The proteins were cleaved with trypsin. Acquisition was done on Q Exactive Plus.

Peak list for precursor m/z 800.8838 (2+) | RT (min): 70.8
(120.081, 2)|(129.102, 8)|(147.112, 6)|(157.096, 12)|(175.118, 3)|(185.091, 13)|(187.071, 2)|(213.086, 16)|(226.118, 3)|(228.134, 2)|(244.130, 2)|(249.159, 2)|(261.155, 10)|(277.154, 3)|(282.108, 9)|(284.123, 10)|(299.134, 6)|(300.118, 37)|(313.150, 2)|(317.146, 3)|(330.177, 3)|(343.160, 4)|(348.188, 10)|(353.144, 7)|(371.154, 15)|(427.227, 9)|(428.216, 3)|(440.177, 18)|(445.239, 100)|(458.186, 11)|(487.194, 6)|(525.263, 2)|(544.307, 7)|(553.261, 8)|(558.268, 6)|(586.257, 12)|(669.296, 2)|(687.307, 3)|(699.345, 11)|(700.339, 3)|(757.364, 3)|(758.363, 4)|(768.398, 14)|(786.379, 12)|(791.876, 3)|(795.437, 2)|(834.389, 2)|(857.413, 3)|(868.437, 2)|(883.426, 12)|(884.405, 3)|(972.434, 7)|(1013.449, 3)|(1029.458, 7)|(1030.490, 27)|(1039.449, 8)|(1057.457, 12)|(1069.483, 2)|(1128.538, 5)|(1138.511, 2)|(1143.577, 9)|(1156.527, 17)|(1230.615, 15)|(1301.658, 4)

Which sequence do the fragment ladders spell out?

The precursor, m/z 800.8838 with charge state 2+, has neutral mass 1599.753 Da.

The y-ion series, read from the C-terminus, with a start of 19.018 (water plus a proton):
y1 147.112: +128.094 = K
y2 261.155: +114.043 = N
y3 348.188: +87.033 = S
y4 445.239: +97.051 = P
y5 544.307: +99.068 = V
y7 768.398: +224.091 = a gap consistent with H + S
y8 883.426: +115.028 = D
y9 1030.490: +147.064 = F
y10 1143.577: +113.087 = L/I
y11 1230.615: +87.038 = S
y12 1301.658: +71.043 = A
Subtracting the last y ion from MH+: 299.10 = a gap of unknown composition

Beginning at a proton (1.007), read the b ions from the N-terminus:
b2 185.091: +184.084 = a gap consistent with P + S
b3 300.118: +115.027 = D
b4 371.154: +71.036 = A
b5 458.186: +87.032 = S
b 1057.457: +599.271 = a gap of unknown composition
b 1156.527: +99.070 = V

From these steps alone: [184.084]DASLFD[224.091]VPSNK. Each L may be isoleucine.

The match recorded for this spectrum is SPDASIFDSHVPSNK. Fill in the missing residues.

- SP: calculated 184.085, observed 184.084
- SH: calculated 224.091, observed 224.091
Its calculated mass is 1599.753 Da, and the precursor gives 1599.753.

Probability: 99%
Fragment assignments: 120.081 is imm F, 129.102 is y1-H2O, 147.112 is y1, 157.096 is a2, 185.091 is b2, 187.071 is DA internal, 213.086 is PD internal, 244.130 is y2-NH3, 261.155 is y2, 282.108 is b3-H2O, 284.123 is PDA internal, 299.134 is PSN internal, 300.118 is b3, 330.177 is y3-H2O, 343.160 is a4, 348.188 is y3, 353.144 is b4-H2O, 371.154 is b4, 427.227 is y4-H2O, 428.216 is y4-NH3, 440.177 is b5-H2O, 445.239 is y4, 458.186 is b5, 487.194 is FDSH internal, 544.307 is y5, 553.261 is b6-H2O, 757.364 is y14++, 768.398 is y7, 791.876 is p-H2O++, 883.426 is y8, 1029.458 is a10, 1030.490 is y9, 1039.449 is b10-H2O, 1057.457 is b10, 1138.511 is b11-H2O, 1143.577 is y10, 1156.527 is b11, 1230.615 is y11, 1301.658 is y12